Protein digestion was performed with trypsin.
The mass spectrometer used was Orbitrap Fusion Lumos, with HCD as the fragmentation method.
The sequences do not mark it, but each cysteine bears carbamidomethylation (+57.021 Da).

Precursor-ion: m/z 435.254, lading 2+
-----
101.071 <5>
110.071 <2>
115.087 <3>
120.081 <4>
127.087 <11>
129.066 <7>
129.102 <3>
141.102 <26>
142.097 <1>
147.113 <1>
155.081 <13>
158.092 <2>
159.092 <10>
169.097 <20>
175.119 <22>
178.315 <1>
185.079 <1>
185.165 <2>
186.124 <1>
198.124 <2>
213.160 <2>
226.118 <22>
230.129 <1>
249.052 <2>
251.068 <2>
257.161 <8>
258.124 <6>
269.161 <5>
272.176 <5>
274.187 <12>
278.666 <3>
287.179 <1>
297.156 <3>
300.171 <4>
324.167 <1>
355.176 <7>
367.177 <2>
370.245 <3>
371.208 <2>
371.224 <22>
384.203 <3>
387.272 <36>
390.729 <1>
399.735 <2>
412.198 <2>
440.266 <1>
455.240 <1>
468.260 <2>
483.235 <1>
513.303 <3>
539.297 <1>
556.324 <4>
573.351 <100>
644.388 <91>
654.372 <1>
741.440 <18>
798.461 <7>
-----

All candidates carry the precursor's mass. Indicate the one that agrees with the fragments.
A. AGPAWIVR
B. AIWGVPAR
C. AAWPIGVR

Candidate A.

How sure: 99%
Peak annotations: {"y(1)": 175.119, "y(2)": 274.187, "y(3)": 387.272, "y(4)": 573.351, "y(4)++": 287.179, "y(5)": 644.388, "y(6)": 741.440, "y(6)++": 371.224, "y(7)": 798.461, "y(7)++": 399.735, "b(2)": 129.066, "b(3)": 226.118, "b(4)": 297.156, "b(5)": 483.235, "y(1)-NH3": 158.092, "y(2)-NH3": 257.161, "y(3)-NH3": 370.245, "y(4)-NH3": 556.324, "y(4)-NH3++": 278.666, "a(2)": 101.071, "a(3)": 198.124, "a(4)": 269.161, "a(5)": 455.240, "int(GP-CO)": 127.087, "int(PA-CO)": 141.102, "int(GP)": 155.081, "int(PA)": 169.097, "int(IV-CO)": 185.165, "int(IV)": 213.160, "int(AW-CO)": 230.129, "int(AW)": 258.124, "int(WI-CO)": 272.176, "int(WI)": 300.171, "int(PAW)": 355.176, "int(AWI)": 371.208, "int(GPAW)": 412.198, "int(PAWI)": 468.260, "imm(W)": 159.092}